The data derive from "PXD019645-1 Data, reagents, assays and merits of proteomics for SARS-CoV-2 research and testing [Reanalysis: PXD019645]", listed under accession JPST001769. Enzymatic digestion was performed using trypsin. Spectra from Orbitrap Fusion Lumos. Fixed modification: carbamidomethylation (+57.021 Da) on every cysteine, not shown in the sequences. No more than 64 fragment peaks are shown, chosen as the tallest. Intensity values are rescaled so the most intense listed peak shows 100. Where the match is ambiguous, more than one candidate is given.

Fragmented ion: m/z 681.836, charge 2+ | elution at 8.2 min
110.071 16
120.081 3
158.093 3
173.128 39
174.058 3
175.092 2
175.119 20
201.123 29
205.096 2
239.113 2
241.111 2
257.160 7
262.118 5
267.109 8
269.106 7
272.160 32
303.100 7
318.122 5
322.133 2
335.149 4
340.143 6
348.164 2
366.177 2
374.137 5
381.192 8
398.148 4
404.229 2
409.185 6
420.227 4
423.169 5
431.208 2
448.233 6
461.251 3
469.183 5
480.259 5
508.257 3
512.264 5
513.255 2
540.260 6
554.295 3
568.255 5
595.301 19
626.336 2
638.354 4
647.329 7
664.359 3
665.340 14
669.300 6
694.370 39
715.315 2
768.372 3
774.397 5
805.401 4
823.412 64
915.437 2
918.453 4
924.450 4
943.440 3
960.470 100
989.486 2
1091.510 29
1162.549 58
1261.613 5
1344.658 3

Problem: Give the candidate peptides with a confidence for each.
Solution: TVAMHEVFLCR [99%]

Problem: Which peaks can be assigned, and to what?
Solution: 110.07 = immonium H; 120.08 = immonium F; 158.09 = y1-17; 173.13 = a2; 175.12 = y1; 201.12 = b2; 239.11 = HE-28 internal; 241.11 = MH-28 internal; 267.11 = HE internal; 269.11 = MH internal; 272.16 = b3; 318.12 = y2-17; 335.15 = y2; 340.14 = AMH internal; 348.16 = HEV-18 internal; 366.18 = HEV internal; 398.15 = MHE internal; 431.21 = y3-17; 448.23 = y3; 469.18 = AMHE internal; 512.26 = a5; 540.26 = b5; 595.30 = y4; 669.30 = b6; 694.37 = y5; 768.37 = b7; 805.40 = y6-18; 823.41 = y6; 915.44 = b8; 943.44 = y7-17; 960.47 = y7; 1091.51 = y8; 1162.55 = y9; 1261.61 = y10

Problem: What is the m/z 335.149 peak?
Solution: The peak at m/z 335.149 belongs to y2, i.e. the last 2 residues (CR), charge 1+.

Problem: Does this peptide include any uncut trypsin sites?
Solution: There are none.